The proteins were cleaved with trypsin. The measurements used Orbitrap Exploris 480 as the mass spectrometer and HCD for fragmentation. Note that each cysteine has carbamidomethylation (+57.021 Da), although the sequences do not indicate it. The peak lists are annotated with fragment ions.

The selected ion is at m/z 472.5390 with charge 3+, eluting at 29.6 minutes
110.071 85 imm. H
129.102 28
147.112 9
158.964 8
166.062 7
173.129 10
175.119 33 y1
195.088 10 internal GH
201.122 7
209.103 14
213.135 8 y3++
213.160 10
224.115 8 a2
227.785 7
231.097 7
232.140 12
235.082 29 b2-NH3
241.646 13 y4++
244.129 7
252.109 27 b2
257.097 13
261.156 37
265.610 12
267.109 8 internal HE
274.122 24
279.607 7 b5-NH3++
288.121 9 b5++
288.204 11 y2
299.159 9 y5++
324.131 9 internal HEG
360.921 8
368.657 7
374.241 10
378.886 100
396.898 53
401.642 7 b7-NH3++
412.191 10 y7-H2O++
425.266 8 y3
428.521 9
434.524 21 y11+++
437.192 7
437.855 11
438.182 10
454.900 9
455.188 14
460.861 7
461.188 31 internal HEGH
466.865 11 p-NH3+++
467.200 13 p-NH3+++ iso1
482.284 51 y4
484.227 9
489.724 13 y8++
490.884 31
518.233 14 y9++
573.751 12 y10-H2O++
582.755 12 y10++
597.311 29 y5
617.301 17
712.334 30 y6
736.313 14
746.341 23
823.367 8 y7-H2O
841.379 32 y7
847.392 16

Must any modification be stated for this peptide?
None to report.

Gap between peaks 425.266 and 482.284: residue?
Gap 57.018: glycine (G), residue mass 57.021.

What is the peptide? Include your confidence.
NHEGHEDDGHIR (almost certain, 99%)